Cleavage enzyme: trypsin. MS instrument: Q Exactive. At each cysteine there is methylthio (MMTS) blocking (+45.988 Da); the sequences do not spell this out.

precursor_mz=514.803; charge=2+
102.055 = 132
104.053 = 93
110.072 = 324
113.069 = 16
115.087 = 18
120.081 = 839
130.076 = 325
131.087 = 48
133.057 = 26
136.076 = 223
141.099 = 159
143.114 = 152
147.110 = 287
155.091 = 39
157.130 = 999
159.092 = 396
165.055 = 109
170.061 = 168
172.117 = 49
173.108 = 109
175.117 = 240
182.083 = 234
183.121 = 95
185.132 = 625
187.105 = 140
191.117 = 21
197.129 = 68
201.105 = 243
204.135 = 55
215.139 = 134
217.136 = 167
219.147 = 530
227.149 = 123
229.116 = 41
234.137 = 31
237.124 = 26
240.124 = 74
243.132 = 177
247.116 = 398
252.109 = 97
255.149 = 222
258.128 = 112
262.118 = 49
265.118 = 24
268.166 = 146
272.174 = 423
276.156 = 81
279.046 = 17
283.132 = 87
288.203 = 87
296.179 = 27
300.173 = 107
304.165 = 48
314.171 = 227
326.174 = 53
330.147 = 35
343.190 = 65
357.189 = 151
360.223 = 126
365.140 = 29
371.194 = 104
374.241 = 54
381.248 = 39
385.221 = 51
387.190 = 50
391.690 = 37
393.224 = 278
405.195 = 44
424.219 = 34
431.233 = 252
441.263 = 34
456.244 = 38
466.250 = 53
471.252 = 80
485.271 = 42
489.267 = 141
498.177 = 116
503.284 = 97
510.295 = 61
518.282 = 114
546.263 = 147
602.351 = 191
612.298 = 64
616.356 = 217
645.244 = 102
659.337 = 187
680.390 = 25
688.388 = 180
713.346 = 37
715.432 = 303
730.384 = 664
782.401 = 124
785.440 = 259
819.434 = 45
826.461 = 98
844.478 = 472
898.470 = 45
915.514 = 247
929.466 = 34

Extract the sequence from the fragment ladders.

The precursor sits at m/z 514.803 with charge 2+, so the neutral mass is 1027.591 Da.

y fragments, read from the C-terminus, starting with one water and one proton (19.018):
y? 360.223: +341.205 = an unread stretch
y? 489.267: +129.044 = E
y? 602.351: +113.084 = L/I
y? 715.432: +113.081 = L/I
y? 844.478: +129.046 = E
y? 915.514: +71.036 = A
From the last y ion up to MH+: 113.08 = L/I

Partial sequence: LAELLE(341.205 Da). Leu and Ile weigh the same, so both are written L.

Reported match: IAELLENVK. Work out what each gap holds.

341.205 = NVK (calculated 341.206)
The peptide's calculated mass is 1027.591 Da.

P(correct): 98%
Fragment ions: y3 at 360.22, y4 at 489.27, y5 at 602.35, y6 at 715.43, y7 at 844.48, y8 at 915.51, b3 at 314.17, y4-H2O at 471.25, y7-H2O at 826.46, immonium E at 102.06